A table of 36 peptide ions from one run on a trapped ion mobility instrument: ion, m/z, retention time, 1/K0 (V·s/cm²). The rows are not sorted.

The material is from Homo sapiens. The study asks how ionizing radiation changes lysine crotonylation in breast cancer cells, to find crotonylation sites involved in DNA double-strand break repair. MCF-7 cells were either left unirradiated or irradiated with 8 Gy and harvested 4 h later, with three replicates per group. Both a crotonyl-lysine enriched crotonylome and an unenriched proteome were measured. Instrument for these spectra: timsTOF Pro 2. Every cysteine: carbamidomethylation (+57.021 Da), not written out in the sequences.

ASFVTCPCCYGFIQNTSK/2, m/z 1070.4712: 47.6 min, 1/K0 1.208
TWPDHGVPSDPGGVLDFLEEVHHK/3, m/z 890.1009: 65.6 min, 1/K0 1.122
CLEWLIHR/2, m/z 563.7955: 37.8 min, 1/K0 0.901
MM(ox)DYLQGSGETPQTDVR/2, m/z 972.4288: 28.4 min, 1/K0 1.151
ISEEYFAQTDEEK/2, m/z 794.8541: 23.4 min, 1/K0 1.045
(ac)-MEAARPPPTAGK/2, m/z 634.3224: 12.8 min, 1/K0 0.949
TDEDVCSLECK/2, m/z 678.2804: 13.3 min, 1/K0 0.963
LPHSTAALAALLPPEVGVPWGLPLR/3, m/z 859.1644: 83.7 min, 1/K0 1.021
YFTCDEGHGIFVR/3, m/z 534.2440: 30.1 min, 1/K0 0.840
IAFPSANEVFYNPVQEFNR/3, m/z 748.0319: 75.4 min, 1/K0 0.951
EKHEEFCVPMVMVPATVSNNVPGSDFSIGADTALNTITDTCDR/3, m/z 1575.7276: 79.8 min, 1/K0 1.244
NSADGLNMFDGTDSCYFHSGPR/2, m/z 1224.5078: 47.8 min, 1/K0 1.262
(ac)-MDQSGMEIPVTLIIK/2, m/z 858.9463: 84.7 min, 1/K0 1.159
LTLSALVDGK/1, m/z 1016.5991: 44.2 min, 1/K0 1.173
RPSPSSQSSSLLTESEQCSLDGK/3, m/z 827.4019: 25.4 min, 1/K0 0.947
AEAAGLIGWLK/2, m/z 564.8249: 58.3 min, 1/K0 0.915
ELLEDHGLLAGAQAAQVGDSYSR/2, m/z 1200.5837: 46.6 min, 1/K0 1.282
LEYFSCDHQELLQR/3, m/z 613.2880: 33.9 min, 1/K0 0.829
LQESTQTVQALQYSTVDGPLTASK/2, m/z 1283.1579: 50.9 min, 1/K0 1.333
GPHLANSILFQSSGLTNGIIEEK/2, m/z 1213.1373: 60.3 min, 1/K0 1.333
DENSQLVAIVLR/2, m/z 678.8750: 60.9 min, 1/K0 0.955
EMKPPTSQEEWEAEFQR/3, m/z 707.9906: 37.5 min, 1/K0 0.891
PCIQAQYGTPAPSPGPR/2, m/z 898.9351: 22.2 min, 1/K0 1.107
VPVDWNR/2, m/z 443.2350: 14.4 min, 1/K0 0.802
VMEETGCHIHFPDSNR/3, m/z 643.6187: 18.4 min, 1/K0 0.878
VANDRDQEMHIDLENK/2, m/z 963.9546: 14.5 min, 1/K0 1.147
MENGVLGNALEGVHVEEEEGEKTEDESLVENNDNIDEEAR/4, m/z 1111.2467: 57.1 min, 1/K0 1.022
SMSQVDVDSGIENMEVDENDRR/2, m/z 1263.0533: 37.5 min, 1/K0 1.238
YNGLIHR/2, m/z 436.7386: 6.0 min, 1/K0 0.795
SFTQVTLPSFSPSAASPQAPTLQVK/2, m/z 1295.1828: 68.2 min, 1/K0 1.344
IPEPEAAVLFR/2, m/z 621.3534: 51.0 min, 1/K0 0.927
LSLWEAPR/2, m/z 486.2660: 37.0 min, 1/K0 0.806
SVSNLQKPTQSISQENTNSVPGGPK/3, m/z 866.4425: 19.9 min, 1/K0 0.959
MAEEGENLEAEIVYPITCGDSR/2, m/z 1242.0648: 63.0 min, 1/K0 1.288
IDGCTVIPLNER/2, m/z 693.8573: 33.8 min, 1/K0 0.971
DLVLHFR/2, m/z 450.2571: 30.8 min, 1/K0 0.816